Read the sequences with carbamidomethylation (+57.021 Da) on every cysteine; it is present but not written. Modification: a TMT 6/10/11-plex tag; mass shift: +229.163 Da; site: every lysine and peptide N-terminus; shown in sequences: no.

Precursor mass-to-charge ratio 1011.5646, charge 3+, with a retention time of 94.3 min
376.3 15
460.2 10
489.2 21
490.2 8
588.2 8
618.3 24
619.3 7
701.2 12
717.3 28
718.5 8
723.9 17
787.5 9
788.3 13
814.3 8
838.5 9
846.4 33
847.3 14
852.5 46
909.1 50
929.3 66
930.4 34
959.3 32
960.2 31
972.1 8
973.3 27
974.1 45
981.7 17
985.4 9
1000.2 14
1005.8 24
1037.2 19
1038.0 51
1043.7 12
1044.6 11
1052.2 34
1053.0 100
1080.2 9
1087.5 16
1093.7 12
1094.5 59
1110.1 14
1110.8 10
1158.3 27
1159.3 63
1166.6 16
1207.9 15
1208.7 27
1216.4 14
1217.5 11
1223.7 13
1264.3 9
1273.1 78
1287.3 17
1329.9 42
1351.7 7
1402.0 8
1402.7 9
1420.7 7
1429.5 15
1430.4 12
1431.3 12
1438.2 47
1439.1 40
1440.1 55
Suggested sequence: TEQLLDCKQELEQIEVELK [very high, 99%]
Mods: only the fixed ones; Elemental formula: C124[13C]12H229N28[15N]3O43S; Explained intensity: 61%; Backbone bonds with an ion: 17 of 18; From protein: Girdin (Ccdc88a, Q5SNZ0); Residues the ladder does not order: C7-K8
Annotated peaks: y13^2+ 1053.0, b17^2+ 1273.1, b6 929.3, b14^2+ 1094.5, b13^2+ 1038.0, b11^2+ 909.1, b10^2+ 852.5, y9 1329.9, b6 M+1 930.4, y5 846.4, y6 959.3, y4 717.3, b12^2+ 973.3, y3 618.3, parent-H2O^3+ 1005.8, y2 489.2, y17^2+ 1287.3, b8^2+ 723.9, y7 1087.5, y15^2+ 1166.6, y1 376.3, b16^2+ 1207.9, y8 1216.4, y5 M+1 847.3, y14^2+ 1110.1, b9^2+ 788.3, b4 701.2, y8 M+1 1217.5, b2 460.2, b5 814.3, y2 M+1 490.2, b3 588.2, y3 M+1 619.3, y18^2+ 1351.7

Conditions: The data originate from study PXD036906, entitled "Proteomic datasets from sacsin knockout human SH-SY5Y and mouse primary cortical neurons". Origin (species): Mus musculus. The proteins underwent trypsin digestion. Precursors were fragmented using CID. Fragment m/z values are accurate only to about 0.5.